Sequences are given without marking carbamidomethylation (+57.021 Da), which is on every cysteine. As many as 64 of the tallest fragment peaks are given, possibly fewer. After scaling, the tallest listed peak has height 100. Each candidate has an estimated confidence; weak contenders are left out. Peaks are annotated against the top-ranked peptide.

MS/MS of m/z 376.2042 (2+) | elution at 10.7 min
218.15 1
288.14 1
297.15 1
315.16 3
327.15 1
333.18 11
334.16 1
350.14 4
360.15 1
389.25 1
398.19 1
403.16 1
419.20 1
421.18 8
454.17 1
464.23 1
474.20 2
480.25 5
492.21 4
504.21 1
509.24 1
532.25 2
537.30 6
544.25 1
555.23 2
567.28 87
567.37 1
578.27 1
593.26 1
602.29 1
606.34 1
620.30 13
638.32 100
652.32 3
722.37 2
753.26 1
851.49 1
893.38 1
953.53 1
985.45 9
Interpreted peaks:
  638.32 y6
  567.28 y5
  620.30 y6-H2O
  333.18 y3
  421.18 int. ASFD
  480.25 y4
  350.14 int. SFD
  315.16 y3-H2O
  218.15 y2
Potential peptides:
- LASFDAK (confidence 99%)
Elemental formula: C34H54N8O11; Mass error: +3.5 ppm; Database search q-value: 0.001; Neutral mass: 750.394 Da

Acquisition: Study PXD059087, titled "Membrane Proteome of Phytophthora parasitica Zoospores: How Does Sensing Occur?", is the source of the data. The sample was sourced from Phytophthora nicotianae. The sample was digested using trypsin. Mass spectrometer: timsTOF Pro.